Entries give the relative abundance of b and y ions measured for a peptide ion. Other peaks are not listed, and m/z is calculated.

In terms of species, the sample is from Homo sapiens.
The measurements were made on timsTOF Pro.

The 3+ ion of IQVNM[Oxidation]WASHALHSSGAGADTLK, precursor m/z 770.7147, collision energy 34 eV
{522.2595, 999} = y11(2+)
{1034.9971, 882} = y20(2+)
{732.3887, 876} = y8
{761.8840, 785} = y16(2+)
{578.8015, 545} = y12(2+)
{702.8457, 525} = b12(2+)
{242.1499, 428} = b2
{604.3301, 422} = y6
{726.3655, 422} = y15(2+)
{602.2966, 402} = b5
{547.3086, 389} = y5
{1156.5957, 389} = y12
{455.2613, 383} = b4
{577.7742, 376} = b10(2+)
{1025.9736, 376} = b20(2+)
{906.4527, 350} = y10
{928.4414, 324} = y18(2+)
{819.4207, 311} = y9
{341.2183, 292} = b3
{634.3162, 285} = b11(2+)
{975.4498, 285} = b19(2+)
{1099.0264, 279} = y21(2+)
{1082.5156, 266} = b21(2+)
{788.3760, 260} = b6
{853.9070, 253} = b16(2+)
{854.9237, 253} = y17(2+)
{859.4131, 234} = b7
{985.4629, 234} = y19(2+)
{476.2715, 227} = y4
{361.2445, 208} = y3
{675.3672, 201} = y7
{1154.5411, 162} = b10
{1043.5116, 156} = y11
{1083.5040, 130} = b9
{614.3200, 65} = y13(2+)

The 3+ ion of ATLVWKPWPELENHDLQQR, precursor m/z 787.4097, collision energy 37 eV
{398.7067, 999} = y6(2+)
{571.3239, 946} = b5
{286.1761, 868} = b3
{576.7914, 868} = y9(2+)
{782.8788, 631} = y12(2+)
{895.4526, 631} = y14(2+)
{988.4923, 552} = y15(2+)
{1152.5756, 329} = y9
{659.3471, 302} = y5
{982.5509, 289} = b8
{303.1775, 131} = y2

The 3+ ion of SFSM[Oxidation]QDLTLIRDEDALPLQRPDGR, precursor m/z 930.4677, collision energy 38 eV
{232.1404, 999} = y2
{561.8226, 771} = y10(2+)
{712.2607, 666} = b6
{1161.1140, 619} = y20(2+)
{841.4639, 590} = y7
{1279.6313, 495} = b22(2+)
{932.5054, 457} = y16(2+)
{1423.6886, 447} = b12
{728.3798, 400} = y6
{683.8573, 380} = y12(2+)
{1097.0847, 342} = y19(2+)
{619.3360, 219} = y11(2+)
{938.5167, 105} = y8
{825.3447, 95} = b7

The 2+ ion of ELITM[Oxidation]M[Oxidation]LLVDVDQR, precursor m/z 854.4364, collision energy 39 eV
{517.2729, 999} = y4
{731.3682, 869} = y6
{243.1339, 808} = b2
{632.2998, 625} = y5
{1104.5718, 625} = y9
{418.2045, 513} = y3
{356.2180, 478} = b3
{844.4523, 460} = y7
{303.1775, 374} = y2
{1352.6549, 365} = y11
{604.3011, 182} = b5
{864.4205, 87} = b7
{1465.7389, 87} = y12

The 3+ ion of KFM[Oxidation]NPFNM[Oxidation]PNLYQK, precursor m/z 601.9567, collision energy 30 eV
{455.2286, 999} = y7(2+)
{521.7279, 963} = b8(2+)
{537.2490, 879} = b4
{762.4145, 638} = y6
{781.3702, 530} = b6
{895.4131, 301} = b7
{909.4499, 156} = y7
{423.2061, 144} = b3
{634.3018, 120} = b5